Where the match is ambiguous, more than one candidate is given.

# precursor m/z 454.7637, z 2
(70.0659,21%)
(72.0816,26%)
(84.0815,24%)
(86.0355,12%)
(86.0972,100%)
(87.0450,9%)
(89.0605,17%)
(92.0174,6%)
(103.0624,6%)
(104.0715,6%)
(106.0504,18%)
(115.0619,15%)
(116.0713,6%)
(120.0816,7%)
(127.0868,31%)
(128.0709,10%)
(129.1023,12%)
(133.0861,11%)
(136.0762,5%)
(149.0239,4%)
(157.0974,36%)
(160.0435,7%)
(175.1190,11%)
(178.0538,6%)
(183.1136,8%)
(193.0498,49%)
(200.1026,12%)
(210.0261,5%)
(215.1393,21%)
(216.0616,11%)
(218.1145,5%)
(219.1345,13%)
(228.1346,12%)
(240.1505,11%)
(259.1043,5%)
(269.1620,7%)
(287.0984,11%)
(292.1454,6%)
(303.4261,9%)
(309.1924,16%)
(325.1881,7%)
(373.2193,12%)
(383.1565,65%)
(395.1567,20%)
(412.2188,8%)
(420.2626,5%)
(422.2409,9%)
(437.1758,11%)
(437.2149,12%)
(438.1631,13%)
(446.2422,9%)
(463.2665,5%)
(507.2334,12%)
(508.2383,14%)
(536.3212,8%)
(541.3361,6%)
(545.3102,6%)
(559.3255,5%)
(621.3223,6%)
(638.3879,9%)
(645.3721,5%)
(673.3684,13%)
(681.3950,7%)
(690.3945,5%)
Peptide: VGAPPPK[Carbamyl]IS
Assignment confidence: 90%
Close rivals: none
Mods: carbamylation on K7
Share of listed intensity explained: 32%
Bonds covered: 6 of 8
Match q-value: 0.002
Source protein: Cytochrome c domain-containing protein (NITINOP_3337, A0A0S4KW09)
Neutral mass: 907.513 Da
Order not shown by the fragments: V1-G2, P6-K7
What each peak is:
imm P 70.0659
imm V 72.0816
imm L/I 86.0972
y1 106.0504
a2 129.1023
b2 157.0974
y2 219.1345
b3 228.1346
b4 325.1881
b5 422.2409
internal PPPK[Carbamyl] 463.2665
b7-NH3 673.3684
y6 681.3950
b7 690.3945

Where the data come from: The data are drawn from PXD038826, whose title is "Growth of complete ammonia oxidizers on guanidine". The sample derives from Candidatus Nitrospira inopinata. Protein cleavage by trypsin. Peptides were fragmented with HCD and the spectra were recorded on Q Exactive HF.